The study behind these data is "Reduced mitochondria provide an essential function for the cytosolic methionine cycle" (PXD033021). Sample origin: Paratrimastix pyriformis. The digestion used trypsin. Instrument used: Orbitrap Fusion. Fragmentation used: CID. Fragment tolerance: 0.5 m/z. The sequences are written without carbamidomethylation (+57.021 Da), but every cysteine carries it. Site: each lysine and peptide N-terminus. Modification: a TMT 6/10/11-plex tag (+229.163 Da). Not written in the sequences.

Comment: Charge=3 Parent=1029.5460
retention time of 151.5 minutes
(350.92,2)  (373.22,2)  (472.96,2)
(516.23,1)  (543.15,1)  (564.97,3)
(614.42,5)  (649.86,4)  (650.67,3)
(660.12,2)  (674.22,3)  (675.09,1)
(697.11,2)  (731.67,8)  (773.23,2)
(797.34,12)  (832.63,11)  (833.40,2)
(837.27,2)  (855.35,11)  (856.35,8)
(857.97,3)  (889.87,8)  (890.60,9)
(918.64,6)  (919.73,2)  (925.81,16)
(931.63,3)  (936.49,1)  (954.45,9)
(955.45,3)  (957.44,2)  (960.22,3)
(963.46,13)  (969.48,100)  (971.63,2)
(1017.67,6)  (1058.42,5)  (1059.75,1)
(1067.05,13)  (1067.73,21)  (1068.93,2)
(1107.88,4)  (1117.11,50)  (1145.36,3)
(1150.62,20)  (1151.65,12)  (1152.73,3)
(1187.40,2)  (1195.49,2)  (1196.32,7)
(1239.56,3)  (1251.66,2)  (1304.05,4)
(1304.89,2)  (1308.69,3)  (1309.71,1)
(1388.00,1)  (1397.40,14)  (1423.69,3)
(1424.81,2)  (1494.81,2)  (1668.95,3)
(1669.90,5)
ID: LKPFPSVAYMADGTPVVGTSEGELY
Assignment confidence: 0.99
Modified residues: only the fixed ones; Source protein: 77 kDa echinoderm microtubule-associated protein (PAPYR_3191, A0ABQ8UN01); Taxon: Paratrimastix pyriformis; Specificity: one end was not made by the enzyme; Stretches of unproven order: L1-K2, P3-F4, P5-S6, M10-A11, T19-S20, G22-Y25
Fragment ions: 855.35 y8, 954.45 y9, 1150.62 y11, 1251.66 y12, 1308.69 y13, 1423.69 y14, 350.92 b2²⁺, 472.96 b4²⁺, 564.97 b6²⁺, 614.42 b7²⁺, 649.86 b8²⁺, 731.67 b9²⁺, 832.63 b11²⁺, 889.87 b12²⁺, 918.64 b13²⁺, 969.48 b14²⁺, 1017.67 b15²⁺, 1067.05 b16²⁺, 1117.11 b17²⁺, 1145.36 b18²⁺, 1239.56 b20²⁺, 1304.05 b21²⁺, 960.22 b14-H2O²⁺, 797.34 b10²⁺ or b3, 955.45 y9 iso1, 1151.65 y11 iso1, 1309.71 y13 iso1, 1424.81 y14 iso1